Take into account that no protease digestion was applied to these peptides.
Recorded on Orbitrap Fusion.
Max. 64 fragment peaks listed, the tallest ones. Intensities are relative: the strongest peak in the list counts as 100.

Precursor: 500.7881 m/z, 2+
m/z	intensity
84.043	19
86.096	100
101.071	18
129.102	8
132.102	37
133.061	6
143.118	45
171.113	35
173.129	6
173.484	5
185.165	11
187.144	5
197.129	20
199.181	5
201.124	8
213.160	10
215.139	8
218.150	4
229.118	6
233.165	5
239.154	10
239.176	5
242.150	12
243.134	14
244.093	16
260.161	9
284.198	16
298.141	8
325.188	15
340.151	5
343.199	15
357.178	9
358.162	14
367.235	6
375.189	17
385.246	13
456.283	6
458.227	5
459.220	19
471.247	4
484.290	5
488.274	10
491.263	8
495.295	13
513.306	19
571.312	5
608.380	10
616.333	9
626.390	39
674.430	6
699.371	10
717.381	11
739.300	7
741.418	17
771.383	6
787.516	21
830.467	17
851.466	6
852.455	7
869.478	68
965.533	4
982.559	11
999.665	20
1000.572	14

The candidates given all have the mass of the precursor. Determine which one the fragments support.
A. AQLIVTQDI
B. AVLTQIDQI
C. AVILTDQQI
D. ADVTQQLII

Pick B, AVLTQIDQI.

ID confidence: firm, 99%
Fragment ions: {"L/I immonium": 86.096, "Q immonium": 101.071, "y1": 132.102, "a2": 143.118, "b2": 171.113, "int VL-CO": 185.165, "int LT-CO": 187.144, "int LT-H2O": 197.129, "int ID-CO": 201.124, "int VL": 213.160, "int LT": 215.139, "int ID": 229.118, "y2-H2O": 242.150, "y2-NH3": 243.134, "int DQ": 244.093, "y2": 260.161, "b3": 284.198, "int LTQ-H2O": 325.188, "int LTQ": 343.199, "y3-H2O": 357.178, "y3-NH3": 358.162, "b4-H2O": 367.235, "y3": 375.189, "b4": 385.246, "int LTQI": 456.283, "int TQID": 458.227, "y4-NH3": 471.247, "y4": 488.274, "b5-H2O": 495.295, "b5": 513.306, "b6-H2O": 608.380, "y5": 616.333, "b6": 626.390, "y6-H2O": 699.371, "y6": 717.381, "b7": 741.418, "y7": 830.467, "b8-H2O": 851.466, "b8-NH3": 852.455, "b8": 869.478, "parent": 1000.572}